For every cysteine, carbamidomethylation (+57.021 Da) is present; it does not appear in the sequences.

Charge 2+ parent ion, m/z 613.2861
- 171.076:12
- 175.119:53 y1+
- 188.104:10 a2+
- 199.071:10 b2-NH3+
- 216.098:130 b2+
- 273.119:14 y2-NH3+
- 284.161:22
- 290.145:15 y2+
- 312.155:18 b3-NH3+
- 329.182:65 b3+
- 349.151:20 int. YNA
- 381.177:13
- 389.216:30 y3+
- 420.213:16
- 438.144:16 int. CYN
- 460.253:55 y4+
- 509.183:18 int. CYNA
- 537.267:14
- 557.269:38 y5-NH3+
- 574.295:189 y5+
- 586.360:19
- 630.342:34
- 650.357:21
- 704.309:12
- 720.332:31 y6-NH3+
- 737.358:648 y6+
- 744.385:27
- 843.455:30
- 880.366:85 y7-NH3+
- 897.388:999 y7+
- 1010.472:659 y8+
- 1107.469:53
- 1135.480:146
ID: TNLCYNAVDR
Certainty: 99%
Chemical formula: C50H80N16O18S | Precursor mass error: +1.6 ppm | Share of listed intensity explained: 88% | Backbone bonds with an ion: 8 of 9 | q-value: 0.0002 | From protein: Acetyl-coenzyme A synthetase (PPAR00522_LOCUS11893, A0A6U0VSC6) | Neutral mass: 1224.558 Da | Stretches of unproven order: T1-N2

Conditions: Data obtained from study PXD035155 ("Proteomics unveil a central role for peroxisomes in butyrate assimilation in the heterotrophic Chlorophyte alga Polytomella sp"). Taxonomy: Polytomella sp. SAG 198.80. Sample conditions: strain: SAG 198.80; material: cells; medium: HAP medium with acetate (1 gC/L); time: exponential growth phase. For digestion, trypsin was used. Mass spectrometer used: Q Exactive HF.